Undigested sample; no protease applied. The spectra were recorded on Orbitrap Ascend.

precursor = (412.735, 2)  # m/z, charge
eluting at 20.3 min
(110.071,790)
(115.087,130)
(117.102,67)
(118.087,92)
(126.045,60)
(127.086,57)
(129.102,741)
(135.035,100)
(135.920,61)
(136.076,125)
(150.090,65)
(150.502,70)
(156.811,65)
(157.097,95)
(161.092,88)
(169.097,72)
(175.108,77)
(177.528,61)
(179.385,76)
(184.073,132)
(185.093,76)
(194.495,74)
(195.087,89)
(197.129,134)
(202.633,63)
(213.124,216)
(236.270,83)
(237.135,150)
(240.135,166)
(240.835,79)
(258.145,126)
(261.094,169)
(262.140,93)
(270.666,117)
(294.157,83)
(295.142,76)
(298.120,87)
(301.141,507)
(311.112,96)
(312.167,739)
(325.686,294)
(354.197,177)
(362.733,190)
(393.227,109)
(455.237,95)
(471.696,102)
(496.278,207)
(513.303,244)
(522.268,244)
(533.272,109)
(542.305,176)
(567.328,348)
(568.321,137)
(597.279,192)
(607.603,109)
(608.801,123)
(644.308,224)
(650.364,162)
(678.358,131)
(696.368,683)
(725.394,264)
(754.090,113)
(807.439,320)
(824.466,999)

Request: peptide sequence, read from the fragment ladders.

The uncharged mass of the precursor at m/z 412.735 (2+) is 823.455 Da.

y ions: C-terminus first, starting mass water plus a proton (19.018):
y1 118.087: +99.069 = V
y2 175.108: +57.021 = G
y3 312.167: +137.059 = H
y? 567.328: +255.161 = a gap that fits R + V (order open)
y? 696.368: +129.040 = E
From the end of the y ladder to the whole peptide (MH+): 128.09 = K

b ions: N-terminus first, starting mass one proton (1.007):
b2 258.145: +257.138 = a gap that fits E + K, or R + T (order open)
b? 513.303: +255.158 = a gap that fits R + V (order open)
b? 650.364: +137.061 = H
Remaining mass between the last b ion and MH+ - H2O: 156.09 = a gap that fits R, or G + V (order open)

So far the sequence reads KE<255.158>HGV, with masses in place of the unread parts.

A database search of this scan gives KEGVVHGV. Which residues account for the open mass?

255.158: GVV, 255.158 by calculation
Whole peptide: calculated 823.455 Da, measured 823.455.

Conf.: 99%
Labelled peaks:
110.071,H immonium
118.087,y1+
157.097,y2-H2O+
175.108,y2+
240.135,b2-H2O+
258.145,b2+
294.157,y3-H2O+
312.167,y3+
325.686,b6++
354.197,b7++
393.227,y4-H2O+
496.278,b5-NH3+
513.303,b5+
567.328,y6+
650.364,b6+
678.358,y7-H2O+
696.368,y7+
824.466,p+